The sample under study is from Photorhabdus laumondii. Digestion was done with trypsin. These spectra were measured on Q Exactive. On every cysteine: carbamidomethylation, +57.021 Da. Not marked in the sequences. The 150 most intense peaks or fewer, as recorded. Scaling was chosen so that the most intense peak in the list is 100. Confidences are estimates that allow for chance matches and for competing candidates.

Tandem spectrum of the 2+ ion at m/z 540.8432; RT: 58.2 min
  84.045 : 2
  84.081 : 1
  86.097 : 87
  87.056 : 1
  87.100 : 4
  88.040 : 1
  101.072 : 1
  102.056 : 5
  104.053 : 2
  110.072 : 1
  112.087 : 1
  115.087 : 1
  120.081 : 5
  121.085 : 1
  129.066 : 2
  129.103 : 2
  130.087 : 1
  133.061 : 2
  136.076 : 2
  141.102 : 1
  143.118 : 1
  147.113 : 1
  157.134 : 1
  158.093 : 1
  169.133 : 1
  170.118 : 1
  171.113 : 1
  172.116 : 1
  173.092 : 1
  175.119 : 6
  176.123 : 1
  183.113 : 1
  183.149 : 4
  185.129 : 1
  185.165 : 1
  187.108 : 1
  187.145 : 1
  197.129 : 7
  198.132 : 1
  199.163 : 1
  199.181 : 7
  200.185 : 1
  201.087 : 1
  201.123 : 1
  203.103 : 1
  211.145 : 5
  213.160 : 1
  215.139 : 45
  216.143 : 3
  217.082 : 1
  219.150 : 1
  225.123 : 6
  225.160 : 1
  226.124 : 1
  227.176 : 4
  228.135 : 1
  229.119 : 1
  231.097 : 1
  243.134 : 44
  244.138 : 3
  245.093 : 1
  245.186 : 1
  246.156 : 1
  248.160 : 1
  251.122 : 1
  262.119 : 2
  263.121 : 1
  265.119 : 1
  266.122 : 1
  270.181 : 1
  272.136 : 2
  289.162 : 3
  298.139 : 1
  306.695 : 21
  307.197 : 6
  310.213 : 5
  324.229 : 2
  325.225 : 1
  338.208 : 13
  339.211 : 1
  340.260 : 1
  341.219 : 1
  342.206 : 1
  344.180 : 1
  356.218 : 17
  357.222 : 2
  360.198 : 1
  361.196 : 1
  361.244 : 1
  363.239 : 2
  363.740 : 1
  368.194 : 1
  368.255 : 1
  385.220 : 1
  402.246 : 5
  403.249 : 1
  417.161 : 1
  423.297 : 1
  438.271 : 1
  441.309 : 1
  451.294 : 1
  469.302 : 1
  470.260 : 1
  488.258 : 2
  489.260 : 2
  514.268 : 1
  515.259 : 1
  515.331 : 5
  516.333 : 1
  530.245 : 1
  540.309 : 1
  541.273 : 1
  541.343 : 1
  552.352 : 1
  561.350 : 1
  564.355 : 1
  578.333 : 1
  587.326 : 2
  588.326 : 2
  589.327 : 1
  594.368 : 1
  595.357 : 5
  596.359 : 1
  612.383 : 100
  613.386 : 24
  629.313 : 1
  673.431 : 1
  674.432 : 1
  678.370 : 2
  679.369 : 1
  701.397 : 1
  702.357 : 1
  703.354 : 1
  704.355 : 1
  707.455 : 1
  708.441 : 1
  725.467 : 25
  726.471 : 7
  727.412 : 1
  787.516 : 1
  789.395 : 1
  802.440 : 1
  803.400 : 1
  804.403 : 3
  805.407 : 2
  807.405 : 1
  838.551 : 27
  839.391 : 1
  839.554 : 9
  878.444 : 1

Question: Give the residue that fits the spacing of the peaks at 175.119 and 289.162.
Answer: The residue mass of asparagine (N) is 114.043, which matches the gap of 114.043.

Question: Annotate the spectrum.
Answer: y1 at 175.119, y2 at 289.162, y3 at 402.246, y4 at 515.331, y5 at 612.383, y5^2 at 306.695, y6 at 725.467, y6^2 at 363.239, y7 at 838.551, b2 at 243.134, b3 at 356.218, b4 at 469.302, y1-NH3 at 158.093, y2-NH3 at 272.136, y3-NH3 at 385.220, y5-NH3 at 595.357, y6-NH3 at 708.441, b2-H2O at 225.123, b3-H2O at 338.208, b4-H2O at 451.294, a1 at 102.056, a2 at 215.139, a4 at 441.309, internal-LP-CO at 183.149, internal-II-CO at 199.181, internal-LP at 211.145, internal-II at 227.176, internal-IN at 228.135, internal-ILP at 324.229, internal-IIL at 340.260, internal-LIN at 341.219, internal-PLIN at 438.271, Imm-E-H2O at 84.045, Imm-L/I at 86.097, Imm-N at 87.056, Imm-R-NH3 at 112.087, Imm-L/I+i at 87.100, y1+i at 176.123, internal-II-CO+i at 200.185, a2+i at 216.143, b2-H2O+i at 226.124, b2+i at 244.138, y5^2+i at 307.197, b3-H2O+i at 339.211, b3+i at 357.222, y6^2+i at 363.740, y3+i at 403.249, y4+i at 516.333, y5-NH3+i at 596.359, y5+i at 613.386, y6+i at 726.471, y7+i at 839.554

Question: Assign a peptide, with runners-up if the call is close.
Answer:
1. EIILPLINR | secure

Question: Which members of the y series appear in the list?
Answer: y1, y2, y3, y4, y5, y6 and y7.

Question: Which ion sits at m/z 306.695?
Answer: The m/z 306.695 peak is y5^2, meaning the last 5 residues (PLINR), charge 2+.